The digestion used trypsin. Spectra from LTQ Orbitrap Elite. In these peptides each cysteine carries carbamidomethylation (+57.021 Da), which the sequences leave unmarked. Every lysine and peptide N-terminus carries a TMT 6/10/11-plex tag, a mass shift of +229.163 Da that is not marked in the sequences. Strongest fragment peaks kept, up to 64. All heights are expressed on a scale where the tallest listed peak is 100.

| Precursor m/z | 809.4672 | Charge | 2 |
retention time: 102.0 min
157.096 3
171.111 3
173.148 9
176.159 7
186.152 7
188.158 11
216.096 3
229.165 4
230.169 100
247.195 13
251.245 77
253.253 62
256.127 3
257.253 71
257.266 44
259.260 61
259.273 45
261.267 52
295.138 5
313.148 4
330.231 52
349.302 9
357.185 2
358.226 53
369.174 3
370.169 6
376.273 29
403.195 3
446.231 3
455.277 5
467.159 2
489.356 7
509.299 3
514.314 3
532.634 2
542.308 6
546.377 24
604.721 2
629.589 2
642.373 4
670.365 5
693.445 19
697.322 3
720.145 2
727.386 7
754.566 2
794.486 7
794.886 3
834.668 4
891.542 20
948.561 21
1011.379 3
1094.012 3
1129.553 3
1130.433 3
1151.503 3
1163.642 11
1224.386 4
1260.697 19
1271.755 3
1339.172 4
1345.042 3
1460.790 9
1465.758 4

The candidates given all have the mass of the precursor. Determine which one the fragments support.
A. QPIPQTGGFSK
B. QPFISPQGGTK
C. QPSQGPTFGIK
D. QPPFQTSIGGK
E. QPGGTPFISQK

C fits best. The counts of b and y ions that match are 5 for A, 5 for B, 14 for C, 5 for D and 7 for E.

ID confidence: near certain
Fragment assignments: 230.169 -> intact tag, 358.226 -> b1, 330.231 -> a1, 376.273 -> y1, 546.377 -> y3, 948.561 -> y7, 891.542 -> y6, 693.445 -> y4, 1260.697 -> y10, 1163.642 -> y9, 489.356 -> y2, 794.486 -> y5, 727.386 -> b5, 542.308 -> b3, 370.169 -> internal PSQG, 295.138 -> internal PSQ-H2O, 455.277 -> b2, 670.365 -> b4, 313.148 -> internal PSQ, 642.373 -> a4, 514.314 -> a3, 403.195 -> internal GPTF, 256.127 -> internal GPT